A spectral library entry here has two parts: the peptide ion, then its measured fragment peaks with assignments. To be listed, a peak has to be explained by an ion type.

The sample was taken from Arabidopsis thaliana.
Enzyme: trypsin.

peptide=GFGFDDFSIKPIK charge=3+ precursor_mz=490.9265
147.113 [85] "y_1", 177.102 [1000] "a_2", 205.097 [240] "b_2", 263.102 [41] "internal FD", 357.250 [199] "y_3"
484.925 [41] "precursor-H2O^3", 485.264 [49] "precursor-H2O^3 M+1", 485.348 [83] "y_4", 531.799 [117] "y_9^2", 605.324 [39] "y_10^2"
633.841 [350] "y_11^2", 685.465 [154] "y_6", 832.534 [68] "y_7", 947.557 [56] "y_8", 1062.584 [129] "y_9"
Confidence: 99%